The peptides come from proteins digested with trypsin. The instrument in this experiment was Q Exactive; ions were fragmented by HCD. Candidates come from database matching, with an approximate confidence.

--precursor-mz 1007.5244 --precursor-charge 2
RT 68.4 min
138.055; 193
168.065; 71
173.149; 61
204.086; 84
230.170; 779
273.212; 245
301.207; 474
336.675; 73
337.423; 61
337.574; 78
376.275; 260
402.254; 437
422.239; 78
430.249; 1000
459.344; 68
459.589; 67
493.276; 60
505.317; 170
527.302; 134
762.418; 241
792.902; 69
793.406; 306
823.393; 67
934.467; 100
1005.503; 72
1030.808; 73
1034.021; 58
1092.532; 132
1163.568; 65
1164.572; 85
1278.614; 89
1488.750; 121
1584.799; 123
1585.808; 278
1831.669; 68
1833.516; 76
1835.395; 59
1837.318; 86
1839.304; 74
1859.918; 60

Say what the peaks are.
430.249 -> b2, 230.170 -> tag ion, 301.207 -> b1, 402.254 -> a2, 376.275 -> y1, 273.212 -> a1, 762.418 -> y4, 505.317 -> y2, 527.302 -> b3, 1092.532 -> y8, 1584.799 -> y13, 934.467 -> y6, 1164.572 -> y9 iso1, 422.239 -> internal PPLN, 1005.503 -> y7, 792.902 -> y13++, 1163.568 -> y9, 493.276 -> internal PPLNA

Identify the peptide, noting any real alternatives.
  (+229.16)-AEPPLNASAGDQEEK(+229.16) (99%)

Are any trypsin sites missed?
Count: 0.

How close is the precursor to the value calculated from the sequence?
The computed m/z is 1007.5283; the error is therefore -3.9 ppm.